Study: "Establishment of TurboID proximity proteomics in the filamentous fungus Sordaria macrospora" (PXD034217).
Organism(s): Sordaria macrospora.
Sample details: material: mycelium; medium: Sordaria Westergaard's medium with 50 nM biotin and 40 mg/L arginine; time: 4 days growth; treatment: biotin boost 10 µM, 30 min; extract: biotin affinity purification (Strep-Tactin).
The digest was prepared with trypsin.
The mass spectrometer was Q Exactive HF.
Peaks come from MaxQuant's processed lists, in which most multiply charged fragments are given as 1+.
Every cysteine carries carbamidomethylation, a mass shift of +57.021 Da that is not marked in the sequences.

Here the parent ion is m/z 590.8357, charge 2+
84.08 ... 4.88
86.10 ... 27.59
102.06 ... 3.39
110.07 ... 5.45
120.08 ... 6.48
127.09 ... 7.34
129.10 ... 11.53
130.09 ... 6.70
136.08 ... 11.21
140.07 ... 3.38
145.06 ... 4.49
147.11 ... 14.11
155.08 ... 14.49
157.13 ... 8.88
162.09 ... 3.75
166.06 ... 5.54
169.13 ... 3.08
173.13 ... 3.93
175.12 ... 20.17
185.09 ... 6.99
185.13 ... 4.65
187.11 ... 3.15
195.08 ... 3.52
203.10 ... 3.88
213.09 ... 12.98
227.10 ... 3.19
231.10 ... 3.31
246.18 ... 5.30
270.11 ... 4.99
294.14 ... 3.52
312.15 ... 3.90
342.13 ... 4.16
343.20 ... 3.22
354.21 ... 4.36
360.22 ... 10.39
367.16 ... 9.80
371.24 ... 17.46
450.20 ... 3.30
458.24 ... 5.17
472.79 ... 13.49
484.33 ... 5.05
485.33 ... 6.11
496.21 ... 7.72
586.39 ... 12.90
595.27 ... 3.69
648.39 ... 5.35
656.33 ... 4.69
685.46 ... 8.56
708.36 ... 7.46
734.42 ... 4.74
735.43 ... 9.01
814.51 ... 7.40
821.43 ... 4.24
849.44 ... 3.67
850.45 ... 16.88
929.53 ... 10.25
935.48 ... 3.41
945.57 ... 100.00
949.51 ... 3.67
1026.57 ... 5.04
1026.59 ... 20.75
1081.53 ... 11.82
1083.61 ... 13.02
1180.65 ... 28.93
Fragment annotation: 147.11 (y1+ +K) | 246.18 (y2+ +V) | 360.22 (y3+ +N) | 586.39 (y5+ +LI) | 685.46 (y6+ +V) | 814.51 (y7+ +E) | 929.53 (y8+ +D) | 1026.59 (y9+ +P) | 1083.61 (y10+ +G) | 155.08 (b2+ +PG) | 367.16 (b4+ +PD) | 496.21 (b5+ +E) | 595.27 (b6+ +V) | 708.36 (b7+ +L) | 935.48 (b9+ +IN) | 129.10 (y1-H2O+) | 130.09 (y1-NH3+) | 343.20 (y3-NH3+) | 127.09 (a2+) | 270.11 (internal-GPD) | 342.13 (internal-PDE) | 84.08 (imm. K-NH3) | 86.10 (imm. L/I) | 102.06 (imm. E)
Top hit: PGPDEVLINVK
Match probability: 99%
PTMs: none
Molecular formula: C53H89N13O17
Monoisotopic mass: 1179.6499 Da
Error: +5.8 ppm
Share of listed intensity explained: 37%
Organism: Sordaria macrospora
Observed mass: 1179.657 Da